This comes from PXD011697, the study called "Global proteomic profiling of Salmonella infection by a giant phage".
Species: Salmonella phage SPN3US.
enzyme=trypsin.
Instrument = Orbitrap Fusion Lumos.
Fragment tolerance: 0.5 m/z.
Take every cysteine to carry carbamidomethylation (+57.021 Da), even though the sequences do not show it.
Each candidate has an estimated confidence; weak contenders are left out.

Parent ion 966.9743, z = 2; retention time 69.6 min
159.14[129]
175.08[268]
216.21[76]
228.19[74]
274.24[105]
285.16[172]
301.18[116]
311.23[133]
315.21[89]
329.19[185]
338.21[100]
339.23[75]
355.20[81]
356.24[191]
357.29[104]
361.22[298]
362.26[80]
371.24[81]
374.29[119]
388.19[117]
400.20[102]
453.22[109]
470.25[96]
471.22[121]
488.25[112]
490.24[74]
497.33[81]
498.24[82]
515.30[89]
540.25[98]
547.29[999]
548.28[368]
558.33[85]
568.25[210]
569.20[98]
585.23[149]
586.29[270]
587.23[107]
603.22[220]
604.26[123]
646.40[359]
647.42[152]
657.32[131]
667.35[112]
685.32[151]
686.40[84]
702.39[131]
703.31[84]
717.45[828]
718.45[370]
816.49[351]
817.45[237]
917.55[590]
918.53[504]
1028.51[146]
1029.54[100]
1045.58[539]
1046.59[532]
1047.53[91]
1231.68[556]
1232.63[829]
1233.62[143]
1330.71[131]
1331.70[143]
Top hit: AGSSANDVWQTVAVGESVR (very high, 99%)
Modified residues: none
Molecular formula: C81H129N25O30
Calculated monoisotopic mass: 1931.9337 Da
Explained intensity: 64%
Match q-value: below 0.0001
Protein: Putative major capsid protein (SPN3US_0075, G5DEG8)
Location: 25-43
Protein's organism: Salmonella phage
Neutral mass: 1931.934 Da
Matched peaks:
  175.08 y1
  274.24 y2
  361.22 y3
  490.24 y4
  547.29 y5
  646.40 y6
  717.45 y7
  816.49 y8
  917.55 y9
  1045.58 y10
  1231.68 y11
  1330.71 y12
  216.21 b3
  374.29 b5
  488.25 b6
  603.22 b7
  702.39 b8
  1028.51 y10-17
  285.16 b4-18
  356.24 b5-18
  470.25 b6-18
  471.22 b6-17
  585.23 b7-18
  586.29 b7-17
  685.32 b8-17
  159.14 immonium W
  362.26 y3 13C
  548.28 y5 13C
  587.23 b7-17 13C
  647.42 y6 13C
  686.40 b8-17 13C
  718.45 y7 13C
  817.45 y8 13C
  1029.54 y10-17 13C